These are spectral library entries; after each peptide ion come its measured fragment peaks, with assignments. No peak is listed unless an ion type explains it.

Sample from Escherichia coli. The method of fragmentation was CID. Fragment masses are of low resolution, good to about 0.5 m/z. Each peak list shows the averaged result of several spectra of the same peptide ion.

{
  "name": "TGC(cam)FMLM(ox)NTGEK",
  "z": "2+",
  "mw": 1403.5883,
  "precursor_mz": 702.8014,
  "msms": [[276.10, 9, "y2"], [319.10, 17, "b3"], [434.10, 16, "y4"], [466.20, 13, "b4"], [531.20, 9, "y5-NH3"], [548.20, 50, "y5"], [569.10, 7, "a5"], [579.10, 22, "b5-H2O"], [597.00, 33, "b5"], [623.90, 86, "y10++"], [693.80, 53, "parent-H2O++"], [695.20, 30, "y6"], [808.20, 100, "y7"], [809.30, 35, "y7 iso1"], [857.20, 9, "b7"], [939.30, 71, "y8"], [940.30, 44, "y8 iso1"], [1054.30, 6, "b9-H2O"], [1055.40, 13, "b9-NH3"], [1069.30, 7, "y9-NH3"], [1072.30, 15, "b9"], [1086.40, 70, "y9"], [1087.40, 34, "y9 iso1"], [1240.40, 6, "b11-H2O"], [1241.40, 12, "b11-NH3"], [1246.50, 6, "y10"], [1258.40, 23, "b11"], [1259.40, 13, "b11 iso1"]]
}
Probability correct: 0.99

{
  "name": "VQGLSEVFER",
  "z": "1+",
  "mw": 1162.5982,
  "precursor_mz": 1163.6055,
  "msms": [[550.40, 61, "y4"], [551.30, 15, "y4 iso1"], [597.40, 9, "b6-NH3"], [766.50, 8, "y6"], [767.50, 3, "y6 iso1"], [879.60, 8, "y7"], [880.50, 3, "y7 iso1"], [919.60, 14, "y8-NH3"], [920.50, 5, "y8-NH3 iso1"], [936.60, 33, "y8"], [937.60, 13, "y8 iso1"], [1145.80, 100, "parent-H2O"]]
}
Probability correct: 0.99

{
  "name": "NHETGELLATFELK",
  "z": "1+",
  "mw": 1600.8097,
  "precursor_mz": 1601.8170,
  "msms": [[708.40, 9, "y6"], [781.50, 11, "b7"], [894.40, 22, "b8"], [895.50, 8, "b8 iso1"], [934.70, 10, "y8"], [965.30, 30, "b9"], [1048.40, 14, "b10-H2O"], [1049.50, 12, "b10-H2O iso1"], [1066.40, 19, "b10"], [1067.40, 5, "b10 iso1"], [1195.60, 31, "b11-H2O"], [1196.60, 11, "b11-H2O iso1"], [1213.60, 12, "b11"], [1221.50, 17, "y11"], [1324.60, 12, "b12-H2O"], [1342.60, 47, "b12"], [1343.50, 26, "b12 iso1"], [1350.80, 14, "y12"], [1437.50, 8, "b13-H2O"], [1455.70, 69, "b13"], [1456.70, 34, "b13 iso1"], [1583.70, 31, "parent-H2O"], [1584.80, 100, "parent-NH3"]]
}
Probability correct: 0.99

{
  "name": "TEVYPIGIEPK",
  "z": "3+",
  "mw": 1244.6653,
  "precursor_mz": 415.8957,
  "msms": [[147.20, 2, "y1"], [231.20, 27, "b2"], [295.80, 25, "b5++"], [352.30, 26, "b6++"], [356.30, 3, "y3-NH3"], [377.30, 10, "y7++"], [380.70, 21, "b7++"], [475.30, 4, "b4-H2O"], [493.20, 26, "b4 or b9-H2O++"], [501.90, 17, "b9++"], [508.60, 12, "y9++"], [590.30, 100, "b5"], [703.50, 14, "b6"], [760.50, 8, "b7"]]
}
Probability correct: 0.95

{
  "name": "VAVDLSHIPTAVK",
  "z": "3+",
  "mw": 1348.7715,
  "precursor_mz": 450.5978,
  "msms": [[171.10, 3, "b2"], [483.40, 4, "y9++"], [515.30, 4, "y5"], [540.90, 12, "y10++"], [590.50, 100, "y11++"], [626.00, 23, "y12++"]]
}
Probability correct: 0.99